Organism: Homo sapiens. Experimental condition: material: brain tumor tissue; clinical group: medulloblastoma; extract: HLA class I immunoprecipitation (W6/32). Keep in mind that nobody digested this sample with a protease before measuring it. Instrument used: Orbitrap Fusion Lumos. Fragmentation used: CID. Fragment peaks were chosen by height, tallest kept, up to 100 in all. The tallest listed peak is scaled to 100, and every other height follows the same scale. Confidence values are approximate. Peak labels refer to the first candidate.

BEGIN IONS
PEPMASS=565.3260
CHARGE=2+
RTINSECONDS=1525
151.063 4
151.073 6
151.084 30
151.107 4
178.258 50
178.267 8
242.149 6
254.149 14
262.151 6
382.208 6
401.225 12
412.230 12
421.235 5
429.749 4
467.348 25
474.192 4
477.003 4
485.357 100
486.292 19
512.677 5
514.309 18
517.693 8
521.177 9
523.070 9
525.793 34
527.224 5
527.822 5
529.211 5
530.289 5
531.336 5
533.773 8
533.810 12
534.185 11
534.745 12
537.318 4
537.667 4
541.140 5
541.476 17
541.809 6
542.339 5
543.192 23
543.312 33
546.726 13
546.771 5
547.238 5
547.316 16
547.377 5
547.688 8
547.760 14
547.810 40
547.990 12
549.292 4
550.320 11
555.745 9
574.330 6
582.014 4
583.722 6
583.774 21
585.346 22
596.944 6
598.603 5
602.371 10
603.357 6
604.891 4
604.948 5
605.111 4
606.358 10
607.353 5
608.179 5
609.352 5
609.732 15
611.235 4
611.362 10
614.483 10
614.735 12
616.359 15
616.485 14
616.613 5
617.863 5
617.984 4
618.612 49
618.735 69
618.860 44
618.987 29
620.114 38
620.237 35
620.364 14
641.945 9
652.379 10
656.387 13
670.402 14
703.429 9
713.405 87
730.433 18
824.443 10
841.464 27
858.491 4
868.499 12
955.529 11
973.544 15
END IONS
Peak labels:
262.151  y2
531.336  y4
602.371  y5
730.433  y7
858.491  y8
429.749  y8++
486.292  y9++
868.499  b9
955.529  b10
401.225  y3-NH3
514.309  y4-NH3
585.346  y5-NH3
656.387  y6-NH3
713.405  y7-NH3
841.464  y8-NH3
421.235  y8-NH3++
254.149  b3-H2O
382.208  b4-H2O
Best hit: GTLQGAALRSR (99%)
Modifications: none
Chemical formula: C46H84N18O15
Calculated monoisotopic mass: 1128.6364 Da
Backbone bonds with an ion: 7 of 10
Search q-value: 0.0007
Order taken from the database: G1-T2, G5-A6, L8-R9